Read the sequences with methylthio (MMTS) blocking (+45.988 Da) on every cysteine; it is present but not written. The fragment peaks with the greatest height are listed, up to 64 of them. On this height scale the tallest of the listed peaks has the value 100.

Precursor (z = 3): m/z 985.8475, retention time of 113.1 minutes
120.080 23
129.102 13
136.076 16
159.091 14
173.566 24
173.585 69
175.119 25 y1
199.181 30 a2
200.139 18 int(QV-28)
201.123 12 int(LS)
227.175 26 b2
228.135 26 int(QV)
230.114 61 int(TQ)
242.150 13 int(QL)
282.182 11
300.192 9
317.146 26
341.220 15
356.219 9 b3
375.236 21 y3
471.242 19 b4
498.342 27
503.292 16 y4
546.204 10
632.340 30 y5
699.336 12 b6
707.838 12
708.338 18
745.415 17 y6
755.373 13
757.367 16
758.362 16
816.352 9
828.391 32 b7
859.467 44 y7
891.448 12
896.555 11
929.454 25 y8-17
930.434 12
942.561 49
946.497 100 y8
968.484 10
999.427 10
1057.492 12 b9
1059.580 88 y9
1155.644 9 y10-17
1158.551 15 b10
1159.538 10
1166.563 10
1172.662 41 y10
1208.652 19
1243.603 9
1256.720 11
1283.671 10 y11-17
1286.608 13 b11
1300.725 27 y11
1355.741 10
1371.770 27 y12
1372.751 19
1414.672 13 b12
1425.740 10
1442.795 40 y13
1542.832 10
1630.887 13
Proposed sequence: LLEDPMETQTQQVAAQLLSNLEQSLR
Est. probability: 0.90
Other candidates: nothing close
Matched intensity: 59% | Bonds covered: 21 of 25 | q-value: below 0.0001 | Source protein: Adhesion G protein-coupled receptor E5 (Adgre5, Q9Z0M6) | Species: Mus musculus | Observed mass: 2954.521 Da | Order not fixed by the main ion series: P5-M6, T8-Q9, S24-L25

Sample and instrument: Sample organism: Mus musculus. Experimental condition: material: lacrimal gland; strain: NOR/LtJ (NOD-derived); health: Sjögren's disease model (dry eye); time: 38 weeks of age; extract: urea lysate, S-Trap tryptic digest. For digestion, trypsin was used. The mass spectrometer used was Orbitrap Fusion ETD, with HCD as the fragmentation method.